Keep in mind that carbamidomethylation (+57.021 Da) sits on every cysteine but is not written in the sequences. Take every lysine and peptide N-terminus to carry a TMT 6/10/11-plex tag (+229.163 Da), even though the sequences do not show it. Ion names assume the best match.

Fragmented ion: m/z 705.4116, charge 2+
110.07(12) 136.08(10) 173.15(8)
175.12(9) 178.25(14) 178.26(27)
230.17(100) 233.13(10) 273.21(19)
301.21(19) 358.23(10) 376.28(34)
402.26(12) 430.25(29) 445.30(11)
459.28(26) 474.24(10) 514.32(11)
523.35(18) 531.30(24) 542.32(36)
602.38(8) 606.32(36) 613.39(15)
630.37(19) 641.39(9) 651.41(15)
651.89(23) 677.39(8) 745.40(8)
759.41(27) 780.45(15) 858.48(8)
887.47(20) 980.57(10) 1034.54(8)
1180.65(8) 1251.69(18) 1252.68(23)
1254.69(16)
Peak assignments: 376.28 = y1 +K, 523.35 = y2 +F, 651.41 = y3 +Q, 780.45 = y4 +E, 980.57 = y6 +TV, 301.21 = b1 +A, 430.25 = b2 +E, 531.30 = b3 +T, 630.37 = b4 +V, 759.41 = b5 +E, 887.47 = b6 +Q, 1034.54 = b7 +F, 273.21 = a1, 402.26 = a2, 602.38 = a4, 230.17 = intact tag
Rank 1: AETVEQFK [near certain, 99%]
Calculated monoisotopic mass: 1408.7968 Da | Cleavages seen: 7 of 7 | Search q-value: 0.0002 | Organism: Desulfitobacterium hafniense | Neutral mass: 1408.809 Da | Stretches of unproven order: none

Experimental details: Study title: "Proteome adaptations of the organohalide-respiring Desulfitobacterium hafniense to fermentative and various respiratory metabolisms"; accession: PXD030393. Biological source: Desulfitobacterium hafniense DCB-2. The sample: strain: DCB-2; material: cells; extract: OFF-Gel peptide fraction; fraction: 02. Proteins were subjected to digestion with trypsin. The peptide ions were fragmented by HCD; the mass spectrometer was Orbitrap Fusion Lumos.